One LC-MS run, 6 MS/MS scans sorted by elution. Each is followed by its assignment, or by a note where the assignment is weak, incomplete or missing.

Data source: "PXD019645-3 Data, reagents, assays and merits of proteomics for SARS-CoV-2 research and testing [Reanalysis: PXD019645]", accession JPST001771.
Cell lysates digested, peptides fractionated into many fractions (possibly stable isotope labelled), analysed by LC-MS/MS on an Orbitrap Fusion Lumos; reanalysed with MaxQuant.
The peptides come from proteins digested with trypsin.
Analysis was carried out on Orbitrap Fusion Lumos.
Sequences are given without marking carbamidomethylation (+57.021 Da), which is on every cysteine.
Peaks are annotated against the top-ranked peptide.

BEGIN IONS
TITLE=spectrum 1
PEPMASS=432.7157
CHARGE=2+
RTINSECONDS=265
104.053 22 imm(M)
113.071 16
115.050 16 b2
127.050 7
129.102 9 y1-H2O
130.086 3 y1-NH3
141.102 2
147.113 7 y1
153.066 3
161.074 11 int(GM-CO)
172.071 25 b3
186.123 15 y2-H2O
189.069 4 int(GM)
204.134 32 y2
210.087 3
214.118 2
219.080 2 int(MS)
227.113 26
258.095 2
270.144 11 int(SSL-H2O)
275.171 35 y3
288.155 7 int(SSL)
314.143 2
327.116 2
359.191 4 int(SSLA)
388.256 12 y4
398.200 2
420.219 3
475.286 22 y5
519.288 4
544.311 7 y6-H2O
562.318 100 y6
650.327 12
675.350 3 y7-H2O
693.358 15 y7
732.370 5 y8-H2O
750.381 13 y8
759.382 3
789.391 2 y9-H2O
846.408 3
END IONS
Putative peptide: GGGMSSLAGK (near certain)
Theoretical neutral mass: 863.4171 Da; Precursor mass error: -0.3 ppm; Residues whose order the peaks leave open: none

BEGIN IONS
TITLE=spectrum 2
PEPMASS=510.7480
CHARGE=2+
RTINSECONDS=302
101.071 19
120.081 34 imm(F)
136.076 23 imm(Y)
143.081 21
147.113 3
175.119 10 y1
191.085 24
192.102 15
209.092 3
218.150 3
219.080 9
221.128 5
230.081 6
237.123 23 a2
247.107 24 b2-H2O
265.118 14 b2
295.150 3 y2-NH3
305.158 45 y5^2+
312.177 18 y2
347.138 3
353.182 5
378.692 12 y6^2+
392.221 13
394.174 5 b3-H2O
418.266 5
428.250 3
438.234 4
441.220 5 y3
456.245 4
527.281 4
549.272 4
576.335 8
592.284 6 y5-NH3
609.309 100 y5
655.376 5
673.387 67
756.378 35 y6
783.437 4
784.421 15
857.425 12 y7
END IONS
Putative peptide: YTFPAEHR (near certain)
Theoretical neutral mass: 1019.4825 Da; Precursor mass error: -1.0 ppm; Residues whose order the peaks leave open: P4-A5
Another precursor seems to contribute: SMQPGTSLAK/2 at m/z 510.26, with y1 (147.11) | y2 (218.15) | b2 (219.08) | b3 (347.14) | y4 (418.27) | y6 (576.34) | y7 (673.39)

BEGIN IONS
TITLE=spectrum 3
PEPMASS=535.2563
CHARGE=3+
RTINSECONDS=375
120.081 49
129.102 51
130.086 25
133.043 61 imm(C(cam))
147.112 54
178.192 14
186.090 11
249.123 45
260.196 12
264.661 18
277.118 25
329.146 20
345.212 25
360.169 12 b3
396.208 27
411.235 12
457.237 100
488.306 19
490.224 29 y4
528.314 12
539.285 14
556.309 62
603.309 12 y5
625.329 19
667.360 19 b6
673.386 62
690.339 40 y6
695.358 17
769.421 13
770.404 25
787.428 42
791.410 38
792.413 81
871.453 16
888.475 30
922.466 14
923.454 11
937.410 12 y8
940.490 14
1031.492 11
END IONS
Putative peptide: KACPPLSCSLDEAR (very likely)
Theoretical neutral mass: 1602.7494 Da; Precursor mass error: -1.5 ppm; Residues whose order the peaks leave open: K1-C3, P4-L6, S7-C8, D11-R14

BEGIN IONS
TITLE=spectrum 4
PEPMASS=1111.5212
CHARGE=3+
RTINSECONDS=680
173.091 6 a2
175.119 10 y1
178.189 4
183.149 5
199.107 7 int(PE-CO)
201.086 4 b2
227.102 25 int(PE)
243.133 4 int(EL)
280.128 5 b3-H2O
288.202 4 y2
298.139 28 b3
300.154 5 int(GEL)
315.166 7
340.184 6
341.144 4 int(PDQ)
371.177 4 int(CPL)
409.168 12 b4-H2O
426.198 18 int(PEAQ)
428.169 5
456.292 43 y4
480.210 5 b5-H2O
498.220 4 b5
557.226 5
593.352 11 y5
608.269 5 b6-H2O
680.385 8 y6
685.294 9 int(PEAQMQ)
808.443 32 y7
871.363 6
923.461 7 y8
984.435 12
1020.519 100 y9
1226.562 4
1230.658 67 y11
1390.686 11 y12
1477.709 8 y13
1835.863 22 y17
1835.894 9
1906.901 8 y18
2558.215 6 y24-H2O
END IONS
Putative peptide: EAPEAQMQGELLEAPSSSSCPLPDQSHPALR (near certain)
Theoretical neutral mass: 3331.5449 Da; Precursor mass error: -0.9 ppm; Residues whose order the peaks leave open: E1-A2, E4-A5, Q6-E13, P15-S18, P21-L22, P28-A29

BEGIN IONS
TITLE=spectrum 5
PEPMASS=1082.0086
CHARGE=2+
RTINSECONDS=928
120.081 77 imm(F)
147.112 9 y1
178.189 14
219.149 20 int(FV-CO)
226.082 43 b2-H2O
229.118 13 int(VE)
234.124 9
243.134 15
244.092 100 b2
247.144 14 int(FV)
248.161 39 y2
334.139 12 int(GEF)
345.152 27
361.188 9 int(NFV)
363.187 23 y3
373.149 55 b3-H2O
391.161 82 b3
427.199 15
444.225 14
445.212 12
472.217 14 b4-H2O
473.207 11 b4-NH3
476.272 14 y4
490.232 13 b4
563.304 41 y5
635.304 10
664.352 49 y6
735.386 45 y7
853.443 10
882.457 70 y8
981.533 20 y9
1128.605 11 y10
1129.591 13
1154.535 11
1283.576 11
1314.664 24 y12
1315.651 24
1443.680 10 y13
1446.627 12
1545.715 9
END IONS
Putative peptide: ENFVETEGEFVFATSLDTK (near certain)
Theoretical neutral mass: 2162.0055 Da; Precursor mass error: -1.3 ppm; Residues whose order the peaks leave open: E1-N2, E5-T6, G8-E9

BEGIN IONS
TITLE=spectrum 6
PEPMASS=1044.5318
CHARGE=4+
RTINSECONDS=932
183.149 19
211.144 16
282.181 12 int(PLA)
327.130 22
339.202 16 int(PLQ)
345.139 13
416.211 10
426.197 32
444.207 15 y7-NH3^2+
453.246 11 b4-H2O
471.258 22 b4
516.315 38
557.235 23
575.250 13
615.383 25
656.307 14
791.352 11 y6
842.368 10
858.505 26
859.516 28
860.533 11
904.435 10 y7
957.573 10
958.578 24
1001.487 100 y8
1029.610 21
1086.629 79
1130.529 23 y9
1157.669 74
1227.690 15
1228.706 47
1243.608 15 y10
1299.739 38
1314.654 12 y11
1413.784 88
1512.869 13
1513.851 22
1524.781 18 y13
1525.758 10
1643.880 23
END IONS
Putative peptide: ENKVPEELQDKEFAAVLQDEPLQPLALEPLTEEEQR (toss-up)